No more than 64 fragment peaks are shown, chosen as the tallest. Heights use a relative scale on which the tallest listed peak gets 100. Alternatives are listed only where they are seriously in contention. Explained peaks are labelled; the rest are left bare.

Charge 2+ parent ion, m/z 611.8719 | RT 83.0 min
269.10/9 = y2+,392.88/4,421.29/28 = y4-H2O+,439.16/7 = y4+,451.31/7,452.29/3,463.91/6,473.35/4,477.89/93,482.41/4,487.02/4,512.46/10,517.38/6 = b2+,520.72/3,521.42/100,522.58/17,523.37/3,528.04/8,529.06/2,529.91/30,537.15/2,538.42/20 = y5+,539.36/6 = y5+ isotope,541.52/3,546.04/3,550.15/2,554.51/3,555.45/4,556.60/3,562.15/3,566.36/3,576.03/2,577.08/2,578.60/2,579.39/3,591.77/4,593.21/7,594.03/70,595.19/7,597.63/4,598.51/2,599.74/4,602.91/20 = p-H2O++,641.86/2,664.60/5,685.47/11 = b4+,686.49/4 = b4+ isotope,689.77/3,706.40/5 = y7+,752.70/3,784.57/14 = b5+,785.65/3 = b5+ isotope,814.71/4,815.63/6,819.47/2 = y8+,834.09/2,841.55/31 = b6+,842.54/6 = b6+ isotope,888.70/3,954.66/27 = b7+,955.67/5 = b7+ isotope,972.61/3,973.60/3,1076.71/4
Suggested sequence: (+304.21)-VLPAVGISY
Confidence in the match: almost certain, 99%
Mods: a TMTpro tag on the N-terminus
Chemical formula: C52[13C]7H96N10[15N]2O15
Mass error: -0.1 ppm
Intensity explained: 30%
Cleavages seen: 6 of 8
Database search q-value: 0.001
From protein: Mitochondrial adenyl nucleotide antiporter SLC25A24 (SLC25A24, Q6NUK1)
Protein's organism: Homo sapiens
Neutral mass: 1221.729 Da
Cleavage: one end was not made by the enzyme
Stretches of unproven order: P3-A4, S8-Y9

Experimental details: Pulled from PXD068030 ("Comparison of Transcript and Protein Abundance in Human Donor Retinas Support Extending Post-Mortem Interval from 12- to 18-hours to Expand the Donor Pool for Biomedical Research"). The sample originates from Homo sapiens. The sample: material: retina (macular punch inferior to fovea); mixed in multiplex: post-mortem interval 12 h and 18 h, 7 donors; fraction: high pH fraction 29% acetonitrile. Protein digestion was performed with trypsin. Fragmentation by CID; spectra measured on Orbitrap Eclipse. Fragment masses are of low resolution, good to about 0.5 m/z.